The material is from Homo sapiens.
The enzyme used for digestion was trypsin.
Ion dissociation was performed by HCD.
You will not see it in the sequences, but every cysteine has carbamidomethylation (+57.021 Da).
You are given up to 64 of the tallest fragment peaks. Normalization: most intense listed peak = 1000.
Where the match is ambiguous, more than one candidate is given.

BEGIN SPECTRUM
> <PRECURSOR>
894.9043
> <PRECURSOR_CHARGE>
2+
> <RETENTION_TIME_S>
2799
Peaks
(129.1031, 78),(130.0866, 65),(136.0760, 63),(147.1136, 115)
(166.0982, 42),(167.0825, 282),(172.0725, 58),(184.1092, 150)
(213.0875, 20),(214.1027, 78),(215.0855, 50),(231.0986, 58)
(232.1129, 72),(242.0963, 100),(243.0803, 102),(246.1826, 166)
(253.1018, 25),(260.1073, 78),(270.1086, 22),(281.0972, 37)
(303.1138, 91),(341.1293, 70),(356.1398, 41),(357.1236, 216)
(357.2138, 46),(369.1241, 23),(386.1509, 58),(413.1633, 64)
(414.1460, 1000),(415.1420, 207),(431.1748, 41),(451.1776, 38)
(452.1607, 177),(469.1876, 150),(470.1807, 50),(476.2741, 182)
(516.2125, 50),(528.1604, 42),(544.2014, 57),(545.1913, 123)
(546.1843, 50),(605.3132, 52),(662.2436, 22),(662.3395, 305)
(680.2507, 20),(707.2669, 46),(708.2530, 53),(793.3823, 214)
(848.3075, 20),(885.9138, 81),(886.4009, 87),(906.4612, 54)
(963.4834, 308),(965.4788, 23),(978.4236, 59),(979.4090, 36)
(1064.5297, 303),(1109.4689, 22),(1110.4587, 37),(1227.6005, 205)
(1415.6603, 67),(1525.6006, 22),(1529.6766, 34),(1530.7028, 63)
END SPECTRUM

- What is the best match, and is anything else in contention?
  QMNGMYTGLMGETEVK [99%]

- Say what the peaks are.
  129.1031 -> y1-H2O | 130.0866 -> y1-NH3 | 136.0760 -> immonium Y | 147.1136 -> y1 | 172.0725 -> internal NG | 213.0875 -> internal ET-H2O | 231.0986 -> internal ET | 232.1129 -> a2 | 242.0963 -> b2-H2O | 243.0803 -> b2-NH3 | 246.1826 -> y2 | 260.1073 -> b2 | 303.1138 -> internal MNG | 356.1398 -> b3-H2O | 357.1236 -> b3-NH3 | 357.2138 -> y3-H2O | 413.1633 -> b4-H2O | 414.1460 -> b4-NH3 | 431.1748 -> b4 | 476.2741 -> y4 | 544.2014 -> b5-H2O | 545.1913 -> b5-NH3 | 605.3132 -> y5 | 662.3395 -> y6 | 707.2669 -> b6-H2O | 708.2530 -> b6-NH3 | 793.3823 -> y7 | 885.9138 -> precursor-H2O²⁺ | 886.4009 -> precursor-NH3²⁺ | 906.4612 -> y8 | 963.4834 -> y9 | 978.4236 -> b9-H2O | 979.4090 -> b9-NH3 | 1064.5297 -> y10 | 1109.4689 -> b10-H2O | 1110.4587 -> b10-NH3 | 1227.6005 -> y11 | 1415.6603 -> y13 | 1525.6006 -> b14-H2O

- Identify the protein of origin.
  Transmembrane protein 200A (TMEM200A, Q86VY9), residues 180 to 195.

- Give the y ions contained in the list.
  y1, y2, y4, y5, y6, y7, y8, y9, y10, y11 and y13.

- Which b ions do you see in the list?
  b2 and b4.